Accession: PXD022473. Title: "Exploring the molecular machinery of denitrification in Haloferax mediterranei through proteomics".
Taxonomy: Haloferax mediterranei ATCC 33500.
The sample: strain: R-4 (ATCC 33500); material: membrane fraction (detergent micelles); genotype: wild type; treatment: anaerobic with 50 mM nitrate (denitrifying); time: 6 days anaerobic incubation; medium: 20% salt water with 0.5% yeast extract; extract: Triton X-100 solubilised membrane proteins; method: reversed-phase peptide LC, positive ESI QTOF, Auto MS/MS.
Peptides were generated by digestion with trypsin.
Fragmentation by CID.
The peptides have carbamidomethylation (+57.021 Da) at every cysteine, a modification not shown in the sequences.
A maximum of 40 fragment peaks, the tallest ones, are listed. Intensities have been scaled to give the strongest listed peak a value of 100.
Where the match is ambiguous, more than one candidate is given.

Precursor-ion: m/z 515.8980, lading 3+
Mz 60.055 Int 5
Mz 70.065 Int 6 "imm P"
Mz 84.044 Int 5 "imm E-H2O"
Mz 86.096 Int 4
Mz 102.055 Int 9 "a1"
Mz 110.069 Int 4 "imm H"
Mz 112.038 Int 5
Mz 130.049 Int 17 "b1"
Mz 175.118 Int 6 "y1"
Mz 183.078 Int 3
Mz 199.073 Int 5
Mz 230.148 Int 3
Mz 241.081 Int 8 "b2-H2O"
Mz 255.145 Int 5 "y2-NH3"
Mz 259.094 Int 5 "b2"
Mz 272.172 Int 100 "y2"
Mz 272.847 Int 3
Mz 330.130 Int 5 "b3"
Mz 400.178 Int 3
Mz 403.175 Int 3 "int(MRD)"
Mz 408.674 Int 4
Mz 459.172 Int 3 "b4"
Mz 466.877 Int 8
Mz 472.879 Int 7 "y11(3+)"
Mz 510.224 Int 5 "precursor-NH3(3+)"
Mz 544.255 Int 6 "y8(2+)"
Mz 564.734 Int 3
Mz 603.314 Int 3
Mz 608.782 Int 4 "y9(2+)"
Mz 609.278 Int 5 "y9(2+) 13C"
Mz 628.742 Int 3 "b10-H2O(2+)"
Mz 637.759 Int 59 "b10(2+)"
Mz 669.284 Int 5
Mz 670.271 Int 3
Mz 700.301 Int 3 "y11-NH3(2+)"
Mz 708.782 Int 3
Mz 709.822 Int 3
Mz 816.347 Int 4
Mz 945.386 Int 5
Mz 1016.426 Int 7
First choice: [+42.0106]-SEAEFHEMRDPR
Confidence in the match: 0.99
Modifications: acetylation on the N-terminus; Precursor error: +2.8 ppm; Cleavages seen: 6 of 11; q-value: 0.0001; Order not fixed by the main ion series: F5-D10